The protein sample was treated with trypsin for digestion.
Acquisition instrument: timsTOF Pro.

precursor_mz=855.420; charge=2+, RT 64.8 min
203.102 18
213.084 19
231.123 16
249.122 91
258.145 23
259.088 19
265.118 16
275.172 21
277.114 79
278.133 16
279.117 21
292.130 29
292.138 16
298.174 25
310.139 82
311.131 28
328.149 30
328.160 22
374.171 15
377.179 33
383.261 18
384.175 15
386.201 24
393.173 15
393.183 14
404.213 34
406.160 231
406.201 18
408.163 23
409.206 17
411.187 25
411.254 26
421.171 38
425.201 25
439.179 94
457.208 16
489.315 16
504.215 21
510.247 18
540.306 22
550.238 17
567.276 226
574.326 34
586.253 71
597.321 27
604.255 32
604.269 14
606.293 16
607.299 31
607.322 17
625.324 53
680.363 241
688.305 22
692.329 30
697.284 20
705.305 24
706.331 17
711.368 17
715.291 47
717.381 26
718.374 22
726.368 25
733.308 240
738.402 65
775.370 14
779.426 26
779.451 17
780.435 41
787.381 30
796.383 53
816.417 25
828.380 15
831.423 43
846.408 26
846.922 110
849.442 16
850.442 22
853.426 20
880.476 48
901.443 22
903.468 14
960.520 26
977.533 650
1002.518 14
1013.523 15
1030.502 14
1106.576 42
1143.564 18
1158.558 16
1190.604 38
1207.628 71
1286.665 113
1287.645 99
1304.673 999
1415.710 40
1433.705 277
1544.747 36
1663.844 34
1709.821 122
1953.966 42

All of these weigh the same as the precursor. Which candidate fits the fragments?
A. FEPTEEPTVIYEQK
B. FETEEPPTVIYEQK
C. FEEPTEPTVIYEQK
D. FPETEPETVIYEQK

Choose C, FEEPTEPTVIYEQK.

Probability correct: 99%
Labelled peaks:
| m/z | ion |
|---|---|
| 1304.673 | y11+ |
| 977.533 | y8+ |
| 1433.705 | y12+ |
| 680.363 | y5+ |
| 733.308 | b6+ |
| 406.160 | b3+ |
| 567.276 | y4+ |
| 1709.821 | p+ |
| 1286.665 | y11-H2O+ |
| 1287.645 | y11-NH3+ |
| 249.122 | a2+ |
| 310.139 | internal EPT-H2O |
| 277.114 | b2+ |
| 1207.628 | y10+ |
| 586.253 | b5-H2O+ |
| 880.476 | y7+ |
| 715.291 | b6-H2O+ |
| 1106.576 | y9+ |
| 1415.710 | y12-H2O+ |
| 1190.604 | y10-NH3+ |
| 421.171 | internal YEQ |
| 1544.747 | y13-H2O+ |
| 574.326 | internal PTVIY |
| 404.213 | y3+ |
| 604.255 | b5+ |
| 328.149 | internal EPT |
| 846.408 | p-H2O++ |
| 960.520 | y8-NH3+ |
| 779.426 | y6+ |
| 425.201 | internal PTEP |
| 298.174 | internal PTV |
| 386.201 | y3-H2O+ |
| 705.305 | a6+ |
| 258.145 | y2-NH3+ |
| 275.172 | y2+ |
| 1143.564 | b10+ |